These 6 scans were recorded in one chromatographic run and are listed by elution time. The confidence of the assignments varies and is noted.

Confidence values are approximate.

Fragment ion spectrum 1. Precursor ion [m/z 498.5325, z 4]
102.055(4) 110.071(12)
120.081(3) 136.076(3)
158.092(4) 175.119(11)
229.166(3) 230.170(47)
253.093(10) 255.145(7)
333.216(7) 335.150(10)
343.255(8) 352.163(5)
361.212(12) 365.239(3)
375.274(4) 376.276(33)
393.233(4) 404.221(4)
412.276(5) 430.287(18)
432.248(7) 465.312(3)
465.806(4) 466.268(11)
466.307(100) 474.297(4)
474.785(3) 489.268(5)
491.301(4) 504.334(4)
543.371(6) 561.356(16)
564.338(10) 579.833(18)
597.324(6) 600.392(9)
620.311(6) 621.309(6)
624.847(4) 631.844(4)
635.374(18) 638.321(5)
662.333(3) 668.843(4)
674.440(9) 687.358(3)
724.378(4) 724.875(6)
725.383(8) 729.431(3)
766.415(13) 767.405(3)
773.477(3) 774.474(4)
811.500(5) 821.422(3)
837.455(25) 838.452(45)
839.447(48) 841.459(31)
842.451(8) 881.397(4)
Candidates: {"[TMT6plex]-LSIGEGQQ[Deamidated]HHLGGAK[TMT6plex]": "50%", "[TMT6plex]-LSIGEGQ[Deamidated]QHHLGGAK[TMT6plex]": "50%"}
Too few site-determining ions to place the modification firmly.
Fragment ions (top candidate):
102.055(4)[immonium E] 110.071(12)[immonium H]
120.081(3)[n/a] 136.076(3)[n/a]
158.092(4)[n/a] 175.119(11)[n/a]
229.166(3)[n/a] 230.170(47)[whole tag]
253.093(10)[n/a] 255.145(7)[n/a]
333.216(7)[n/a] 335.150(10)[n/a]
343.255(8)[b(1)] 352.163(5)[n/a]
361.212(12)[n/a] 365.239(3)[n/a]
375.274(4)[n/a] 376.276(33)[y(1)]
393.233(4)[n/a] 404.221(4)[n/a]
412.276(5)[b(2)-18] 430.287(18)[b(2)]
432.248(7)[n/a] 465.312(3)[n/a]
465.806(4)[n/a] 466.268(11)[y(7)-17^2]
466.307(100)[n/a] 474.297(4)[n/a]
474.785(3)[y(7)^2] 489.268(5)[n/a]
491.301(4)[n/a] 504.334(4)[y(3)]
543.371(6)[b(3)] 561.356(16)[y(4)]
564.338(10)[n/a] 579.833(18)[n/a]
597.324(6)[n/a] 600.392(9)[b(4)]
620.311(6)[n/a] 621.309(6)[n/a]
624.847(4)[n/a] 631.844(4)[y(10)^2]
635.374(18)[n/a] 638.321(5)[n/a]
662.333(3)[n/a] 668.843(4)[n/a]
674.440(9)[y(5)] 687.358(3)[y(11)-18^2]
724.378(4)[n/a] 724.875(6)[y(12)^2]
725.383(8)[y(12)^2+i] 729.431(3)[b(5)]
766.415(13)[n/a] 767.405(3)[n/a]
773.477(3)[n/a] 774.474(4)[n/a]
811.500(5)[y(6)] 821.422(3)[n/a]
837.455(25)[n/a] 838.452(45)[n/a]
839.447(48)[n/a] 841.459(31)[n/a]
842.451(8)[n/a] 881.397(4)[n/a]

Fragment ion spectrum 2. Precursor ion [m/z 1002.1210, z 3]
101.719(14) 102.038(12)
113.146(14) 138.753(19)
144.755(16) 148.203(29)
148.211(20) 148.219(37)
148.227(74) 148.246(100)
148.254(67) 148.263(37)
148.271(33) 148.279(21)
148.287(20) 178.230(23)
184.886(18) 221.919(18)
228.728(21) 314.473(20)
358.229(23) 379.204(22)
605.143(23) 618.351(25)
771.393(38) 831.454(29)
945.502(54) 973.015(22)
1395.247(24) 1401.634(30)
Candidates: {"[TMT6plex]-QPYVNNPC[Carbamidomethyl]GNNN[Deamidated]GGC[Carbamidomethyl]EQVC[Carbamidomethyl]VLSHR picked at isotope +1": "75%", "[TMT6plex]-QPYVNNPC[Carbamidomethyl]GN[Deamidated]NNGGC[Carbamidomethyl]EQVC[Carbamidomethyl]VLSHR picked at isotope +1": "5%"}
Fragment ions (top candidate):
101.719(14)[n/a] 102.038(12)[n/a]
113.146(14)[n/a] 138.753(19)[n/a]
144.755(16)[n/a] 148.203(29)[n/a]
148.211(20)[n/a] 148.219(37)[n/a]
148.227(74)[n/a] 148.246(100)[n/a]
148.254(67)[n/a] 148.263(37)[n/a]
148.271(33)[n/a] 148.279(21)[n/a]
148.287(20)[n/a] 178.230(23)[n/a]
184.886(18)[n/a] 221.919(18)[n/a]
228.728(21)[n/a] 314.473(20)[n/a]
358.229(23)[b(1)] 379.204(22)[n/a]
605.143(23)[n/a] 618.351(25)[b(3)]
771.393(38)[y(6)] 831.454(29)[b(5)]
945.502(54)[b(6)] 973.015(22)[n/a]
1395.247(24)[n/a] 1401.634(30)[y(12)]

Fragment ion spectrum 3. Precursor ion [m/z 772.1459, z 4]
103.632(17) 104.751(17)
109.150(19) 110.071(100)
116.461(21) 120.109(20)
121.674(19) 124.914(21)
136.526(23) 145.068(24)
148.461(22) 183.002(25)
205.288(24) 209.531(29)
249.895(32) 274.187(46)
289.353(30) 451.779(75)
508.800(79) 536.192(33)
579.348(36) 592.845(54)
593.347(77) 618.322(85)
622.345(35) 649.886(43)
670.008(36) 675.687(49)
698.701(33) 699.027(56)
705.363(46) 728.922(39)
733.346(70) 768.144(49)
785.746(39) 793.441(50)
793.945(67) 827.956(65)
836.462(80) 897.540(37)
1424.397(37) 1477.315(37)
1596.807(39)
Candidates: {"[TMT6plex]-K[TMT6plex]WENPALGTESHTDSLQN[Deamidated]GSAEVR": "45%"}
Fragment ions:
103.632(17)[n/a] 104.751(17)[n/a]
109.150(19)[n/a] 110.071(100)[immonium H]
116.461(21)[n/a] 120.109(20)[n/a]
121.674(19)[n/a] 124.914(21)[n/a]
136.526(23)[n/a] 145.068(24)[n/a]
148.461(22)[n/a] 183.002(25)[n/a]
205.288(24)[n/a] 209.531(29)[n/a]
249.895(32)[n/a] 274.187(46)[y(2)]
289.353(30)[n/a] 451.779(75)[b(3)^2]
508.800(79)[b(4)^2] 536.192(33)[n/a]
579.348(36)[n/a] 592.845(54)[b(6)^2]
593.347(77)[b(6)^2+i] 618.322(85)[y(6)]
622.345(35)[n/a] 649.886(43)[n/a]
670.008(36)[n/a] 675.687(49)[b(14)^3]
698.701(33)[n/a] 699.027(56)[n/a]
705.363(46)[n/a] 728.922(39)[n/a]
733.346(70)[y(7)] 768.144(49)[n/a]
785.746(39)[n/a] 793.441(50)[n/a]
793.945(67)[n/a] 827.956(65)[n/a]
836.462(80)[b(11)^2] 897.540(37)[n/a]
1424.397(37)[n/a] 1477.315(37)[n/a]
1596.807(39)[n/a]

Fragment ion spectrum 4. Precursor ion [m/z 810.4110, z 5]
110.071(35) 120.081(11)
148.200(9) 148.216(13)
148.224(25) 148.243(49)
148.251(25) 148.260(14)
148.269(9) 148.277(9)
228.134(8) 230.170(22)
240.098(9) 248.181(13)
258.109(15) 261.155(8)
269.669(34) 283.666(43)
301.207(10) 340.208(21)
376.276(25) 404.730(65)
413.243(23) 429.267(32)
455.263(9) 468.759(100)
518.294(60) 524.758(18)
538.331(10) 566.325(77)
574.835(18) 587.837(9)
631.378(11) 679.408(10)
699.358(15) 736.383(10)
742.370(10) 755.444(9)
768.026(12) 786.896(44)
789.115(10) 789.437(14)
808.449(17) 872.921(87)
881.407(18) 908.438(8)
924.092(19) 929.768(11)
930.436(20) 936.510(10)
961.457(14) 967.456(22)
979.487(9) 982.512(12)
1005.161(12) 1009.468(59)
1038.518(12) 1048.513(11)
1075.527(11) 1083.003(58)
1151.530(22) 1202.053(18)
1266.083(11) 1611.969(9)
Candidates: {"[TMT6plex]-AQHLEQVLLQQQTHFGTN[Deamidated]GDK[TMT6plex]C[Carbamidomethyl]PSEFC[Carbamidomethyl]LFR": "98%"}
Fragment ions:
110.071(35)[immonium H] 120.081(11)[immonium F]
148.200(9)[n/a] 148.216(13)[n/a]
148.224(25)[n/a] 148.243(49)[n/a]
148.251(25)[n/a] 148.260(14)[n/a]
148.269(9)[n/a] 148.277(9)[n/a]
228.134(8)[int. QV] 230.170(22)[whole tag]
240.098(9)[int. EQ-18] 248.181(13)[n/a]
258.109(15)[int. EQ] 261.155(8)[n/a]
269.669(34)[n/a] 283.666(43)[b(3)^2]
301.207(10)[b(1)] 340.208(21)[b(4)^2]
376.276(25)[n/a] 404.730(65)[b(5)^2]
413.243(23)[n/a] 429.267(32)[b(2)]
455.263(9)[n/a] 468.759(100)[b(6)^2]
518.294(60)[b(7)^2] 524.758(18)[n/a]
538.331(10)[a(3)] 566.325(77)[b(3)]
574.835(18)[b(8)^2] 587.837(9)[n/a]
631.378(11)[b(9)^2] 679.408(10)[b(4)]
699.358(15)[n/a] 736.383(10)[n/a]
742.370(10)[y(5)] 755.444(9)[n/a]
768.026(12)[y(17)^3] 786.896(44)[y(10)^2]
789.115(10)[n/a] 789.437(14)[n/a]
808.449(17)[b(5)] 872.921(87)[y(12)^2]
881.407(18)[n/a] 908.438(8)[n/a]
924.092(19)[n/a] 929.768(11)[y(21)^3]
930.436(20)[y(13)^2] 936.510(10)[b(6)]
961.457(14)[n/a] 967.456(22)[y(22)^3]
979.487(9)[n/a] 982.512(12)[n/a]
1005.161(12)[y(23)^3] 1009.468(59)[y(15)^2]
1038.518(12)[n/a] 1048.513(11)[n/a]
1075.527(11)[n/a] 1083.003(58)[y(16)^2]
1151.530(22)[y(17)^2] 1202.053(18)[y(18)^2]
1266.083(11)[y(19)^2] 1611.969(9)[n/a]

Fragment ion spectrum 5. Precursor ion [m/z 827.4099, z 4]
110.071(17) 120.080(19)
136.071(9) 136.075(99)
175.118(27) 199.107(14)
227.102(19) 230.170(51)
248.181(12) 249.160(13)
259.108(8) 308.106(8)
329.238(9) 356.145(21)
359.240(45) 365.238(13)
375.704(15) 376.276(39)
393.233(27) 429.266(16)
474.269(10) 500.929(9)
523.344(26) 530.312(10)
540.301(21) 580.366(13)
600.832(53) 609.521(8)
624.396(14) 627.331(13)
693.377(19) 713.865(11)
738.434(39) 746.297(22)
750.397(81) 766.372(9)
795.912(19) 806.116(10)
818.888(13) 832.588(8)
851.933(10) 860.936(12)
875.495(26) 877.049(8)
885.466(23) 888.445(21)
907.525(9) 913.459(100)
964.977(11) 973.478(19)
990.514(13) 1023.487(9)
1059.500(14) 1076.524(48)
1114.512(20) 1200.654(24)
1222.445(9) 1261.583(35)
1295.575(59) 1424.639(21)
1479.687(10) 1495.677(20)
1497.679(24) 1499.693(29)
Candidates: {"[TMT6plex]-QATYGYYLGNPEEFQDPLDHNTFK[TMT6plex] picked at isotope +1": "98%"}
Fragment ions:
110.071(17)[immonium H] 120.080(19)[immonium F]
136.071(9)[n/a] 136.075(99)[immonium Y]
175.118(27)[n/a] 199.107(14)[int. PE-28]
227.102(19)[int. PE] 230.170(51)[whole tag]
248.181(12)[n/a] 249.160(13)[n/a]
259.108(8)[n/a] 308.106(8)[n/a]
329.238(9)[n/a] 356.145(21)[int. PEE]
359.240(45)[n/a] 365.238(13)[n/a]
375.704(15)[n/a] 376.276(39)[y(1)]
393.233(27)[n/a] 429.266(16)[b(2)]
474.269(10)[n/a] 500.929(9)[n/a]
523.344(26)[y(2)] 530.312(10)[b(3)]
540.301(21)[n/a] 580.366(13)[n/a]
600.832(53)[y(8)^2] 609.521(8)[n/a]
624.396(14)[y(3)] 627.331(13)[n/a]
693.377(19)[b(4)] 713.865(11)[y(10)-17^2]
738.434(39)[y(4)] 746.297(22)[int. PEEFQD]
750.397(81)[b(5)] 766.372(9)[n/a]
795.912(19)[y(11)^2] 806.116(10)[n/a]
818.888(13)[n/a] 832.588(8)[n/a]
851.933(10)[n/a] 860.936(12)[n/a]
875.495(26)[y(5)] 877.049(8)[n/a]
885.466(23)[a(6)] 888.445(21)[n/a]
907.525(9)[n/a] 913.459(100)[b(6)]
964.977(11)[n/a] 973.478(19)[y(14)^2]
990.514(13)[y(6)] 1023.487(9)[n/a]
1059.500(14)[b(7)-17] 1076.524(48)[b(7)]
1114.512(20)[n/a] 1200.654(24)[y(8)]
1222.445(9)[n/a] 1261.583(35)[n/a]
1295.575(59)[n/a] 1424.639(21)[n/a]
1479.687(10)[n/a] 1495.677(20)[n/a]
1497.679(24)[n/a] 1499.693(29)[n/a]

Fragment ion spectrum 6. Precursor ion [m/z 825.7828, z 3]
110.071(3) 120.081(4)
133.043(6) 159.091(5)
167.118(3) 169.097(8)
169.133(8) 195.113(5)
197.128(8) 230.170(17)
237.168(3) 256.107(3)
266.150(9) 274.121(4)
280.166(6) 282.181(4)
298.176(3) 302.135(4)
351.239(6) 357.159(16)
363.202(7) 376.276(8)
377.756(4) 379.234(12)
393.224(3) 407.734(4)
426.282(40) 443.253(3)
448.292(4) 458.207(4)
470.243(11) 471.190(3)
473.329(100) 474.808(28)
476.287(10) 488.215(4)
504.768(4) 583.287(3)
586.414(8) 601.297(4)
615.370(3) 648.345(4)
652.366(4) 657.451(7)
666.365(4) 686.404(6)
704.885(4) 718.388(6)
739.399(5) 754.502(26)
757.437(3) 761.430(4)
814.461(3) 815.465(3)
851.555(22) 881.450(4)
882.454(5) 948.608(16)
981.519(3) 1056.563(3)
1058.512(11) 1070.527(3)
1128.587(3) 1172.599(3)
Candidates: {"WSVDLPVC[Carbamidomethyl]LPVTC[Carbamidomethyl]PPPAIPK[TMT6plex]": "99%"}
Fragment ions:
110.071(3)[n/a] 120.081(4)[n/a]
133.043(6)[immonium C(cam)] 159.091(5)[immonium W]
167.118(3)[int. PP-28] 169.097(8)[int. PA]
169.133(8)[int. PV-28] 195.113(5)[int. PP]
197.128(8)[int. PV] 230.170(17)[whole tag]
237.168(3)[y(2)^2] 256.107(3)[b(2)-18]
266.150(9)[int. PPA] 274.121(4)[b(2)]
280.166(6)[int. PVT-18] 282.181(4)[int. PAI]
298.176(3)[int. PVT] 302.135(4)[int. SVD]
351.239(6)[n/a] 357.159(16)[int. PVC[Carbamidomethyl]]
363.202(7)[int. PPPA] 376.276(8)[y(1)]
377.756(4)[y(5)^2] 379.234(12)[int. PPAI]
393.224(3)[n/a] 407.734(4)[n/a]
426.282(40)[y(6)^2] 443.253(3)[n/a]
448.292(4)[n/a] 458.207(4)[int. PVTC[Carbamidomethyl]]
470.243(11)[int. LPVC[Carbamidomethyl]] 471.190(3)[n/a]
473.329(100)[y(2)] 474.808(28)[y(7)^2]
476.287(10)[int. PPPAI] 488.215(4)[b(4)]
504.768(4)[n/a] 583.287(3)[b(5)-18]
586.414(8)[y(3)] 601.297(4)[b(5)]
615.370(3)[n/a] 648.345(4)[n/a]
652.366(4)[n/a] 657.451(7)[y(4)]
666.365(4)[int. PVC[Carbamidomethyl]LPV] 686.404(6)[n/a]
704.885(4)[n/a] 718.388(6)[n/a]
739.399(5)[n/a] 754.502(26)[y(5)]
757.437(3)[n/a] 761.430(4)[n/a]
814.461(3)[n/a] 815.465(3)[n/a]
851.555(22)[y(6)] 881.450(4)[n/a]
882.454(5)[n/a] 948.608(16)[y(7)]
981.519(3)[n/a] 1056.563(3)[n/a]
1058.512(11)[n/a] 1070.527(3)[b(9)]
1128.587(3)[n/a] 1172.599(3)[n/a]

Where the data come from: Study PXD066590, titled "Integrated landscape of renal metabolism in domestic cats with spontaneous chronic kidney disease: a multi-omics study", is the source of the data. Sample source (organism): Felis catus. Recorded for this sample: material: kidney medulla. Cleavage enzyme: trypsin. Spectra were acquired on Orbitrap Fusion Lumos.